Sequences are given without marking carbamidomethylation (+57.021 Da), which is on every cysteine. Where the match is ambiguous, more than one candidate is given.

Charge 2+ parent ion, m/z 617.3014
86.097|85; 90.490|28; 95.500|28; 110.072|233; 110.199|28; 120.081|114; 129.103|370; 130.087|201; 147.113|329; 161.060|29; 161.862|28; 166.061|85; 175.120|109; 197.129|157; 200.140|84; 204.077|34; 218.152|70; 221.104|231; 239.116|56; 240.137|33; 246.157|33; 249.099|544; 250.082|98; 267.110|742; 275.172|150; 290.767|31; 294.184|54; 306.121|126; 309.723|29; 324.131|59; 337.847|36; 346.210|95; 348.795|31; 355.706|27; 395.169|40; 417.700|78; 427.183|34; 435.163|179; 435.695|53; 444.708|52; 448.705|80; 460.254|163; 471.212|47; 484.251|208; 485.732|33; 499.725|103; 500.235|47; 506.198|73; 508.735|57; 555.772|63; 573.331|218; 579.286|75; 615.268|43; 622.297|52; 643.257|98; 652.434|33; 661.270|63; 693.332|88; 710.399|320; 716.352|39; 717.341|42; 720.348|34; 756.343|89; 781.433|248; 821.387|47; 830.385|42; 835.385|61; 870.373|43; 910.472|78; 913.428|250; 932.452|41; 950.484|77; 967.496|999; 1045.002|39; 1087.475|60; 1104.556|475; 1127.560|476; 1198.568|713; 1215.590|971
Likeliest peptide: EHGEAHLNAGAK
Confidence: almost certain, 99%
Formula: C51H80N18O18
Explained intensity: 60%
Backbone bonds with an ion: 11 of 11
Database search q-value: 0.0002
Neutral mass: 1232.588 Da
Peaks accounted for: L/I immonium (86.097), H immonium (110.072), y1-H2O (129.103), y1-NH3 (130.087), y1 (147.113), y2-H2O (200.140), y2 (218.152), a2 (239.116), b2-H2O (249.099), b2 (267.110), y3 (275.172), b3-H2O (306.121), b3 (324.131), y4 (346.210), y7²⁺ (355.706), int(HGEA) (395.169), b4-H2O (435.163), b8-H2O²⁺ (435.695), b8²⁺ (444.708), y5 (460.254), b9-H2O²⁺ (471.212), y10²⁺ (484.251), b10-H2O²⁺ (499.725), b5-H2O (506.198), b10²⁺ (508.735), y6 (573.331), b6-H2O (643.257), b6 (661.270), y7 (710.399), b7-H2O (756.343), y8 (781.433), b8-H2O (870.373), y9 (910.472), y10-NH3 (950.484), y10 (967.496), y11 (1104.556)

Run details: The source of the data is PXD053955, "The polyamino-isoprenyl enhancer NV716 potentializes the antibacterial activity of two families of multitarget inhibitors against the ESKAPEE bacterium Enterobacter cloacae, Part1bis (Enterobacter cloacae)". Sampled organism(s): Enterobacter cloacae. Recorded for this sample: strain: ATCC 23355; material: cell lysate; extract: streptavidin enrichment of click-labelled proteins. Digestion was done with trypsin. Instrument | Q Exactive Plus. Fragment m/z values are singly charged equivalents where a charge could be assigned, and as recorded otherwise.